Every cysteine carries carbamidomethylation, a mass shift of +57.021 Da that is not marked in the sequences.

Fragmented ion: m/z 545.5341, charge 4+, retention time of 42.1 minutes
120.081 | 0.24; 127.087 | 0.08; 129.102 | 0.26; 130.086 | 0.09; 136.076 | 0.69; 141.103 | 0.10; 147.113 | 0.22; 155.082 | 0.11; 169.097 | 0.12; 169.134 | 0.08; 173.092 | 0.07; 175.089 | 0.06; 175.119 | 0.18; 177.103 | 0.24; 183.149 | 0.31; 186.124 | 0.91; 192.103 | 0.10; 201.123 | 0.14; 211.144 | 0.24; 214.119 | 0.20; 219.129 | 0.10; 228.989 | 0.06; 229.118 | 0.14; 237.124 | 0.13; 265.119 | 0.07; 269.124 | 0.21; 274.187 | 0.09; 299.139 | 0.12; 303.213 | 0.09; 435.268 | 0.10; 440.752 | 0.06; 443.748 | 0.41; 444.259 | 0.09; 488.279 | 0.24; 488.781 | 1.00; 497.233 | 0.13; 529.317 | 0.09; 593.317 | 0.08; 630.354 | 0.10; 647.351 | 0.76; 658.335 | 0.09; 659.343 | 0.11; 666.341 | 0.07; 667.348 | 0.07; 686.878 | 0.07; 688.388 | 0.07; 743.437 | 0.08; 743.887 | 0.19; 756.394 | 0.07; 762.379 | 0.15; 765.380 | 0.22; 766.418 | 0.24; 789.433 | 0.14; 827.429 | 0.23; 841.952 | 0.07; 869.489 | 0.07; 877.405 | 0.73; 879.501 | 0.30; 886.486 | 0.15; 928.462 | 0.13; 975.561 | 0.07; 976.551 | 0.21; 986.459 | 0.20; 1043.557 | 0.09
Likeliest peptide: IDPGNPVDTNIYHLTPEKR
Confidence in the match: very high
Next best: n/a
PTMs: none; Molecular formula: C96H151N27O31; Mass error: +0.2 ppm; Share of listed intensity explained: 16%; Bond coverage: 10 of 18
Explained peaks: 136.076 = imm. Y; 175.119 = y(1); 201.123 = a(2); 229.118 = b(2); 303.213 = y(2); 440.752 = y(7)^2; 497.233 = b(5); 529.317 = y(4); 630.354 = y(5); 743.437 = y(6); 743.887 = y(12)^2; 841.952 = y(14)^2; 1043.557 = y(8)

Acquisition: Cleaved with trypsin. Precursors were fragmented using HCD; instrument: Orbitrap Exploris 480.